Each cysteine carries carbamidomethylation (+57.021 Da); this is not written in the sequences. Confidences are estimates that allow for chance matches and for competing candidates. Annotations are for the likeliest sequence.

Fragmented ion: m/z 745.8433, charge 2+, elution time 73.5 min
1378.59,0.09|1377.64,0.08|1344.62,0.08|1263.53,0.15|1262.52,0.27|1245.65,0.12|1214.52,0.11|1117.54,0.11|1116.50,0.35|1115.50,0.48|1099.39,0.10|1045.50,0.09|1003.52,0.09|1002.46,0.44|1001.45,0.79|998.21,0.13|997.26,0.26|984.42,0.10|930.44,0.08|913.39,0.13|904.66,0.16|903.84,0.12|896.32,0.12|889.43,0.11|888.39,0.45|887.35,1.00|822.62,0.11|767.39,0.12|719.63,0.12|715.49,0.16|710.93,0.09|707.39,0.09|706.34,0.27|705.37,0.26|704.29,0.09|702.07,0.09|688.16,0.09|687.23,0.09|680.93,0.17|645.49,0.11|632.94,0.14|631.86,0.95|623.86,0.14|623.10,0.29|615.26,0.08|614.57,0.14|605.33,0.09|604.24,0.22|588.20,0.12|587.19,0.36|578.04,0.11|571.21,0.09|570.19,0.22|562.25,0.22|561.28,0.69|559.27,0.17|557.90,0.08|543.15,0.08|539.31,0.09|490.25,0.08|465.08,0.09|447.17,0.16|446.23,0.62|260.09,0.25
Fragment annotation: 260.09 -> y2 +IK, 446.23 -> y4 +GE, 561.28 -> y5 +D, 887.35 -> y7 +YY, 1001.45 -> y8 +N, 1115.50 -> y9 +N, 1262.52 -> y10 +F, 631.86 -> y10^2+, 1377.64 -> y11 +D, 490.25 -> b4, 604.24 -> b5 +N, 767.39 -> b6 +Y, 930.44 -> b7 +Y, 1045.50 -> b8 +D, 1344.62 -> b11 +GEI, 706.34 -> y6-H2O, 984.42 -> y8-NH3, 587.19 -> b5-NH3, 913.39 -> b7-NH3, 1214.52 -> b10-NH3, 447.17 -> y4 isotope, 562.25 -> y5 isotope, 588.20 -> b5-NH3 isotope, 605.33 -> b5 isotope, 707.39 -> y6-H2O isotope, 888.39 -> y7 isotope, 1002.46 -> y8 isotope, 1116.50 -> y9 isotope, 1263.53 -> y10 isotope
Proposed peptide: LDFNNYYDGEIK
Posterior probability: 99%
Modifications: none | Formula: C68H95N15O23 | Calculated mass: 1489.6725 Da | Bonds covered: 10 of 11 | Residues the ladder does not order: G9-E10

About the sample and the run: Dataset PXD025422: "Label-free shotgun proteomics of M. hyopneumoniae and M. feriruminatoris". The study covers Mesomycoplasma hyopneumoniae 232 and Mycoplasma feriruminatoris. The sample: strain: 232; material: cells; medium: Hayflick medium without glucose with 0.5% sodium pyruvate; time: 48 h growth. Cleavage enzyme: trypsin. The peptide ions were fragmented by CID; the mass spectrometer was LTQ Orbitrap Velos. Low-resolution MS/MS; allow 0.5 m/z on fragment masses.